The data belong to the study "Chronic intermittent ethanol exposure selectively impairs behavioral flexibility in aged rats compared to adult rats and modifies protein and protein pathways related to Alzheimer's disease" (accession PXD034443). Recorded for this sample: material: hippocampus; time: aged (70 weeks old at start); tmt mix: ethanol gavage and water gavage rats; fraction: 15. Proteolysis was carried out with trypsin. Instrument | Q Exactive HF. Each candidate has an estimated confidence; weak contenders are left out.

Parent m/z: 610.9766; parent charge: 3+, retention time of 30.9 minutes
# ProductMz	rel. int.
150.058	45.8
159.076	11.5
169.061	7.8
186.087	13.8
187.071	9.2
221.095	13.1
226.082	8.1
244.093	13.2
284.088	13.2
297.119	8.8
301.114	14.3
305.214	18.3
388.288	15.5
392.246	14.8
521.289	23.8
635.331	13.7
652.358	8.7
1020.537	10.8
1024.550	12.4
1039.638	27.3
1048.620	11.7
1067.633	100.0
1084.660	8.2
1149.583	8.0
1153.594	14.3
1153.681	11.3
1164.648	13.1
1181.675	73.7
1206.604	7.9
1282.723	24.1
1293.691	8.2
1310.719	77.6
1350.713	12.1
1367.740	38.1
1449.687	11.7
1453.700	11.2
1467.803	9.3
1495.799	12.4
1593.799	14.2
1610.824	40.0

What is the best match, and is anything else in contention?
(tmtpro)-SENK(tmtpro)NEGQDAM [99%]

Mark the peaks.
1067.633 is b4, 1310.719 is b6, 1181.675 is b5, 150.058 is y1, 1610.824 is b9, 1367.740 is b7, 1039.638 is a4, 1282.723 is a6, 521.289 is b2, 305.214 is tag ion, 392.246 is b1, 301.114 is internal NEG, 1593.799 is b9-NH3, 186.087 is internal GQ, 635.331 is b3, 244.093 is internal EN, 1164.648 is b5-NH3, 221.095 is y2, 1495.799 is b8, 1350.713 is b7-NH3, 159.076 is internal EG-CO, 1153.681 is a5, 1467.803 is a8, 187.071 is internal EG, 1293.691 is b6-NH3, 226.082 is internal EN-H2O, 169.061 is internal EG-H2O

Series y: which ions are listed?
y1 and y2.

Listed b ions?
b1, b2, b3, b4, b5, b6, b7, b8 and b9.

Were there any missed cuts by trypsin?
No cut occurred after K4, so the count is 1.

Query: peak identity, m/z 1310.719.
At m/z 1310.719 the ion is b6, which denotes the first 6 residues (SENKNE), charge 1+.